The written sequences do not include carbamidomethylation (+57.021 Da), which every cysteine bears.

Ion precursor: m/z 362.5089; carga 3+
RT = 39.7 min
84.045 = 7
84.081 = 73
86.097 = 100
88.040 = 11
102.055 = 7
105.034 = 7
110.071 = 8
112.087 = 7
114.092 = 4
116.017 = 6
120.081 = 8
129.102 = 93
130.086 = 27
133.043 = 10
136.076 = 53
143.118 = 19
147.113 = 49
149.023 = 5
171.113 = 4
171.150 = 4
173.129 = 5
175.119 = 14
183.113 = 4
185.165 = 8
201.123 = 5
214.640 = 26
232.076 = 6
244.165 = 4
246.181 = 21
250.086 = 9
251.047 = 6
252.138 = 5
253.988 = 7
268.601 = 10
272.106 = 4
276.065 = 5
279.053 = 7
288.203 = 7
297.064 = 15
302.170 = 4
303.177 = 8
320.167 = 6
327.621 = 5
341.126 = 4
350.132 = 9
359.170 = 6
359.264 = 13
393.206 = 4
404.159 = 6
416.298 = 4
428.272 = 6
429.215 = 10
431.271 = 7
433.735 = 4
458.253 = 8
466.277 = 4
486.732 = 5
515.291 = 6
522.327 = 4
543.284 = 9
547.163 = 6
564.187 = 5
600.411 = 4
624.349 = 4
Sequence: CKDCYLVK
Posterior probability: 0.99
PTMs: only the fixed ones | Molecular formula: C46H76N12O14S2 | Mass error: +0.3 ppm | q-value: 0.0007 | Organism: Homo sapiens | Neutral mass: 1084.505 Da
Interpreted peaks: imm. K-NH3 at 84.081, imm. L/I at 86.097, imm. D at 88.040, y1-H2O+ at 129.102, y1-NH3+ at 130.086, a1+ at 133.043, imm. Y at 136.076, y1+ at 147.113, y2+ at 246.181, b2-NH3+ at 272.106, y3+ at 359.264, b3+ at 404.159, y4+ at 522.327, b4-NH3+ at 547.163, b4+ at 564.187

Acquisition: Organisms in this study: Homo sapiens and Mus musculus. The protease here was trypsin. Acquired on Q Exactive.